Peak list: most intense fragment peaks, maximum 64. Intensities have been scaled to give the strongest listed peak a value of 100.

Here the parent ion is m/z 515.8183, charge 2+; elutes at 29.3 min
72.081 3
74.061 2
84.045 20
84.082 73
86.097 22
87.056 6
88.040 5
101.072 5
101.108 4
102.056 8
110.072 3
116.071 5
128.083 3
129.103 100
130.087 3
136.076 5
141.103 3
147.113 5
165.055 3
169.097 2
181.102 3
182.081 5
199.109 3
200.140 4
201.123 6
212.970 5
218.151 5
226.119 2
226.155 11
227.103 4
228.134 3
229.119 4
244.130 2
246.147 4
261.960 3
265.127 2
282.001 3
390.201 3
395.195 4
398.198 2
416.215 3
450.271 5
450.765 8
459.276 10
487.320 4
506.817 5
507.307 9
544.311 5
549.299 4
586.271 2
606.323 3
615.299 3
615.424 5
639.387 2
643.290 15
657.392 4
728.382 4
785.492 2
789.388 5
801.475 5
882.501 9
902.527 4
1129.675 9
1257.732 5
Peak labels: 246.15 y2; 487.32 y4; 615.42 y5; 801.48 y7; 902.53 y8; 416.22 b4; 544.31 b5; 785.49 b7; 450.27 b8²⁺; 228.13 y2-H2O; 229.12 y2-NH3; 398.20 b4-H2O; 882.50 b8-NH3; 101.11 a1; 506.82 precursor-H2O²⁺; 507.31 precursor-NH3²⁺; 74.06 imm T; 84.08 imm K-NH3; 86.10 imm L/I; 87.06 imm N; 88.04 imm D
Proposed peptides:
1) KTADKKLNL (0.98)
Formula: C45H83N13O14 | Theoretical neutral mass: 1029.6182 Da | Share of listed intensity explained: 37% | Source protein: Activity-dependent neuroprotector homeobox protein (ADNP, Q9H2P0) | Position in protein: 860-868 | Order not fixed by the main ion series: A3-D4, K6-L7

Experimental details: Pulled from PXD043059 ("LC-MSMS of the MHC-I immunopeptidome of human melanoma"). The sample was sourced from Homo sapiens. Sample details: extract: MHC class I immunoprecipitated peptides. Enzyme field: none; sample not digested. Spectra were acquired on orbitrap.